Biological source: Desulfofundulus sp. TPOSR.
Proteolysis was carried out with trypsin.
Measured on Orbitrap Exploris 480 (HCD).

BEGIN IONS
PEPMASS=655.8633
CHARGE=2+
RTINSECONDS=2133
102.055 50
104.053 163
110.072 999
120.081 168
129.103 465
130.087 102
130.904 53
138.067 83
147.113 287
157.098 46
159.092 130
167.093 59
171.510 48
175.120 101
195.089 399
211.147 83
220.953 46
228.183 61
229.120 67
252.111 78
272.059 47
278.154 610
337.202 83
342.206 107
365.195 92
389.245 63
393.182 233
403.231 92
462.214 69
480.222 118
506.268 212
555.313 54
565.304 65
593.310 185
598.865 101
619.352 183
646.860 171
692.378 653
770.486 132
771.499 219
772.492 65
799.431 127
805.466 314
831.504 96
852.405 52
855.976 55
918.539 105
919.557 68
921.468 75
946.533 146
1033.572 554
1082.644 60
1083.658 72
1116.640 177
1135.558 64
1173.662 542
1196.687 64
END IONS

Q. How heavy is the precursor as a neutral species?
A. 1309.712 Da. Working: subtract the proton mass 1.00728 from the m/z, then multiply by 2.

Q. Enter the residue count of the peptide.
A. Number of residues: 12.

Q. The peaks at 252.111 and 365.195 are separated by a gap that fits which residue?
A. That is a gap of 113.084, so it matches leucine or isoleucine (L/I) (residue mass 113.084).

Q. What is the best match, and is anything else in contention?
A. HGGIDLVLLDMK [99%]

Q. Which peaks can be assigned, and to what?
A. M immonium = 104.05, H immonium = 110.07, y1-H2O = 129.10, y1-NH3 = 130.09, y1 = 147.11, a2 = 167.09, b2 = 195.09, int(ID) = 229.12, b3 = 252.11, y2 = 278.15, a4 = 337.20, int(IDL) = 342.21, b4 = 365.20, y3 = 393.18, b8^2 = 403.23, b5-H2O = 462.21, b5 = 480.22, y4 = 506.27, b6 = 593.31, y5 = 619.35, prec-H2O^2 = 646.86, b7 = 692.38, b8 = 805.47, y7 = 831.50, b9 = 918.54, y8 = 946.53, b10 = 1033.57, y10 = 1116.64, y11 = 1173.66

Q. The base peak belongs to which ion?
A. You are looking at H immonium at m/z 110.072, which corresponds to the immonium ion of histidine.

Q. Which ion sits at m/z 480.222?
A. At m/z 480.222 the ion is b5, which denotes the first 5 residues (HGGID), charge 1+.

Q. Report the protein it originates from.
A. Stage 0 sporulation protein A homolog (SAMN02745219_02844, A0A1M6KC69, Desulfofundulus thermosubterraneus), residues 47 to 58.

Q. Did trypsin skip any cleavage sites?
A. It has none.